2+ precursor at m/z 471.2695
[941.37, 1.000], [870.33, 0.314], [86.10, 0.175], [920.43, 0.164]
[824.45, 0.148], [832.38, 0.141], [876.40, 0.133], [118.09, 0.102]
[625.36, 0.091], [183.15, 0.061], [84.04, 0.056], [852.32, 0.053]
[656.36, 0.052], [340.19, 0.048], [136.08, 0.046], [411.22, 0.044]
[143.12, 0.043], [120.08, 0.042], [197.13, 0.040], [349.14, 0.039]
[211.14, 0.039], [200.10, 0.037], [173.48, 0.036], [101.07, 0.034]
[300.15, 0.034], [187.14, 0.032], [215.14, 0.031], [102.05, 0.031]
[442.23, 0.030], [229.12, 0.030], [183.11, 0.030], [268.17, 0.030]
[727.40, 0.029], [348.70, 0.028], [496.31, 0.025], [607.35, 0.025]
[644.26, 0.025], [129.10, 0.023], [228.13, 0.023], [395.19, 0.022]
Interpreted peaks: 118.09 [y1] | 656.36 [y6] | 727.40 [y7] | 215.14 [b2] | 496.31 [b5] | 625.36 [b6] | 824.45 [b8] | 228.13 [y2-18] | 229.12 [y2-17] | 300.15 [y3-17] | 197.13 [b2-18] | 268.17 [b3-18] | 607.35 [b6-18] | 187.14 [a2] | 340.19 [int(PIE)] | 411.22 [int(APIE)] | 442.23 [int(IEAQ)] | 84.04 [imm(E-18)] | 86.10 [imm(L/I)] | 101.07 [imm(Q)] | 102.05 [imm(E)]
Match: ITAPIEAQV
Est. probability: 99%
PTMs: none
Theoretical neutral mass: 940.5229 Da
Precursor mass error: +1.6 ppm
Source protein: RNA-binding protein 5 (RBM5, P52756)
Residues the ladder does not order: I1-T2, P4-I5, A7-Q8

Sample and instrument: Origin (species): Homo sapiens. The sample: run type: fraction series; strain: SK-N-MC expressing HLA-A*02:01; material: cells; health: Ewing sarcoma; treatment: untreated; extract: HLA class I peptides (bb7.2 immunoprecipitation); fraction: 7. Measurement was carried out with no protease digestion. Acquisition instrument: Orbitrap Fusion.